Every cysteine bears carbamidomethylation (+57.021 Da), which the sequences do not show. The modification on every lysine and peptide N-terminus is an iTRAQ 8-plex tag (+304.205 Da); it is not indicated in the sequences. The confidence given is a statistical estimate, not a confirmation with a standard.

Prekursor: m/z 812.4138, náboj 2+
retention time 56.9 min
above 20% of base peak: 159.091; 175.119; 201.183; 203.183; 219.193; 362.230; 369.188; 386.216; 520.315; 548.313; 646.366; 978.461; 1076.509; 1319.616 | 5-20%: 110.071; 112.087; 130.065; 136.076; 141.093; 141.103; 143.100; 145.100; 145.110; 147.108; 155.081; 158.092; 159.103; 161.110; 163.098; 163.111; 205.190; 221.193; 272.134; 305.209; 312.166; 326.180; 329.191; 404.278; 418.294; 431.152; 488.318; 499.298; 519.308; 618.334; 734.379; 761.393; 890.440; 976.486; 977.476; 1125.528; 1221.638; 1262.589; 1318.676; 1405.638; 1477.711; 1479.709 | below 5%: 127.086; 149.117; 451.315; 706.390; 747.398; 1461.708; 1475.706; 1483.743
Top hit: GWWEDFIGPGR
Reliability: 99%
Also possible: none
Mods: only the fixed ones | Formula: C70[13C]7H106N19[15N]O19 | Theoretical neutral mass: 1622.8148 Da | Precursor mass error: -1.1 ppm | Backbone bonds with an ion: 9 of 10 | Protein match: AB hydrolase-1 domain-containing protein (PCOR1329_LOCUS13080, A0ABN9QQ52) | Observed mass: 1622.813 Da | Order taken from the database: P9-G10
Interpreted peaks: 175.119 y1, 329.191 y3, 386.216 y4, 499.298 y5, 646.366 y6, 761.393 y7, 890.440 y8, 1076.509 y9, 1262.589 y10, 362.230 b1, 548.313 b2, 734.379 b3, 978.461 b5, 1125.528 b6, 158.092 y1-17, 312.166 y3-17, 369.188 y4-17, 520.315 a2, 706.390 a3, 127.086 internal GP-28, 155.081 internal GP, 431.152 internal WED, 112.087 imm(R-17), 159.091 imm(W), 305.209 intact tag

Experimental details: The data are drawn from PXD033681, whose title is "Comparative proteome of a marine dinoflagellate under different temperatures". Material from Prorocentrum donghaiense was analysed. Conditions of this sample: material: cells; medium: K medium in filtered seawater (30 psu); itraq mix: 19, 22, 25 and 28 °C, two biological replicates each. The peptides result from digestion with trypsin. Instrument: Q Exactive, HCD.